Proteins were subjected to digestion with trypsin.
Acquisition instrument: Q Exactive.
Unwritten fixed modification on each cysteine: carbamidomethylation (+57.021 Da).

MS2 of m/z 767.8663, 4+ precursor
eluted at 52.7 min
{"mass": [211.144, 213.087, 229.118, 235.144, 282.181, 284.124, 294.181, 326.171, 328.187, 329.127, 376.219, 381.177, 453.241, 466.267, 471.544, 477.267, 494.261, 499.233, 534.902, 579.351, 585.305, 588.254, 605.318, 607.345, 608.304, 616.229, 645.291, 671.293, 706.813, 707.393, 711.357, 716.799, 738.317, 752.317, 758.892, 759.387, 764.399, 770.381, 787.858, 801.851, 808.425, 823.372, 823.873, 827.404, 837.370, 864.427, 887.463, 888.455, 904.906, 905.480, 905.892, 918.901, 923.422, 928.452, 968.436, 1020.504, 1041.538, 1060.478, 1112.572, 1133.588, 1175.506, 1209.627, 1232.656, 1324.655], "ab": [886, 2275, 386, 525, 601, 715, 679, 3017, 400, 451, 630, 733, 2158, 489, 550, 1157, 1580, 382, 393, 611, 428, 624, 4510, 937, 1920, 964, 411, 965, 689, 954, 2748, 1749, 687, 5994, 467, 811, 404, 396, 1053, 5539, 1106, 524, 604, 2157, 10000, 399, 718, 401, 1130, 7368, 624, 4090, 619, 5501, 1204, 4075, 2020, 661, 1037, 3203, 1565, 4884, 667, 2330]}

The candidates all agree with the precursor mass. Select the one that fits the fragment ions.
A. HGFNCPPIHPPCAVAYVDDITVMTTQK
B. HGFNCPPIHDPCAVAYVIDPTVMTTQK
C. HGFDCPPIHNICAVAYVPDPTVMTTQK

B, sequence HGFNCPPIHDPCAVAYVIDPTVMTTQK.

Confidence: near certain, 99%
Marked peaks: 211.144 [PI internal], 213.087 [DP internal], 229.118 [ID internal], 326.171 [IDP internal], 328.187 [VID internal], 329.127 [PCA internal], 376.219 [y3], 453.241 [y8^2], 477.267 [y4], 499.233 [PCAVA internal], 534.902 [b14^3], 588.254 [b10^2], 608.304 [y5], 616.229 [b5], 716.799 [b12^2], 752.317 [b13^2], 801.851 [b14^2], 808.425 [y7], 837.370 [b15^2], 887.463 [y8-18], 888.455 [y8-17], 905.480 [y8], 918.901 [b16^2], 923.422 [b8], 968.436 [b17^2], 1020.504 [y9], 1060.478 [b9], 1133.588 [y10], 1175.506 [b10], 1232.656 [y11]